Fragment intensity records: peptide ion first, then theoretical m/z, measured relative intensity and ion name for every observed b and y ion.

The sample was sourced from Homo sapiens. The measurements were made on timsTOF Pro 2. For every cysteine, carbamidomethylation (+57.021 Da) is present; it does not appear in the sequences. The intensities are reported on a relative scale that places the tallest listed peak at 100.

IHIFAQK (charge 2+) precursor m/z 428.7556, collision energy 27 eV
251.150 100 b2
275.171 28 y2
346.208 77 y3
364.234 60 b3
493.277 92 y4
511.303 37 b4
582.340 67 b5
606.361 97 y5
710.398 18 b6
743.420 8 y6

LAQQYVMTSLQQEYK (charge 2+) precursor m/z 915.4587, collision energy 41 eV
310.176 66 y2
313.187 44 b3
439.219 66 y3
441.246 100 b4
567.277 74 y4
604.309 24 b5
695.336 76 y5
703.377 74 b6
808.420 74 y6
834.418 62 b7
895.452 68 y7
996.500 84 y8
1127.540 20 y9
1226.609 46 y10

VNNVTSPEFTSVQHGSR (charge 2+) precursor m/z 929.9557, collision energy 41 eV
214.119 100 b2
319.172 62 y3
328.162 84 b3
427.230 50 b4
456.231 48 y4
528.278 22 b5
584.290 24 y5
615.310 100 b6
770.390 64 y7
871.438 48 y8
1244.602 50 y11
1331.634 46 y12

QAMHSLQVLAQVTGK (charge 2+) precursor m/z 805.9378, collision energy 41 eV
305.182 21 y3
331.143 33 b3
404.250 100 y4
468.202 15 b4
532.309 27 y5
555.234 6 b5
603.346 6 y6
668.318 32 b6
716.430 27 y7
796.377 15 b7
815.499 25 y8
895.445 18 b8
943.557 29 y9
1008.530 25 b9
1143.673 22 y11
1280.732 13 y12

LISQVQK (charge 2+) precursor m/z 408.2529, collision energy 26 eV
275.171 20 y2
374.240 24 y3
502.298 17 y4
589.330 100 y5
669.393 21 b6
702.414 61 y6

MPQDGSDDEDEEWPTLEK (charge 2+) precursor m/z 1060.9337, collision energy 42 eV
357.159 38 b3
389.239 55 y3
472.186 59 b4
587.340 54 y5
616.240 35 b6
731.266 14 b7
773.419 45 y6
846.293 35 b8
902.462 15 y7
975.336 100 b9

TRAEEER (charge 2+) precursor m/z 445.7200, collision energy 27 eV
304.162 65 y2
433.204 86 y3
458.236 45 b4
562.247 64 y4
587.278 69 b5
633.284 100 y5
716.321 35 b6

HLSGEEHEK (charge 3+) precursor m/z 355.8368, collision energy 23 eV
251.150 90 b2
338.182 27 b3
395.204 54 b4
413.214 100 y3
524.246 54 b5
728.321 32 y6
815.353 71 y7

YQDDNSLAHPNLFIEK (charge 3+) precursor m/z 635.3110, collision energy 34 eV
276.155 25 y2
292.129 36 b2
389.239 50 y3
407.156 7 b3
430.747 53 y7²⁺
499.277 36 y8²⁺
522.183 17 b4
536.308 50 y4
591.338 44 y10²⁺
634.854 100 y11²⁺
636.226 27 b5
649.392 8 y5
684.813 16 b12²⁺
691.875 15 y12²⁺
723.258 30 b6
749.388 38 y13²⁺
758.347 15 b13²⁺
763.435 18 y6
806.902 44 y14²⁺
836.342 26 b7
860.488 40 y7
870.931 32 y15²⁺
879.410 8 b15²⁺
997.547 8 y8
1068.584 18 y9

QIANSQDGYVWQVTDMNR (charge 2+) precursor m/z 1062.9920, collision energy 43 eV
289.162 73 y2
313.187 69 b3
420.202 32 y3
427.230 17 b4
514.262 29 b5
535.229 100 y4
636.277 64 y5
642.321 64 b6
735.345 72 y6
757.348 60 b7
863.404 61 y7
977.432 35 b9
1049.483 47 y8
1148.552 56 y9
1262.580 31 b11
1368.636 27 y11

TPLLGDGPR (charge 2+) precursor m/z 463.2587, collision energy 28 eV
199.108 18 b2
272.172 9 y2
312.192 29 b3
329.193 49 y3
425.276 7 b4
444.220 9 y4
501.242 58 y5
597.324 5 b6
614.326 100 y6
654.346 7 b7
727.410 81 y7
751.398 2 b8
824.462 6 y8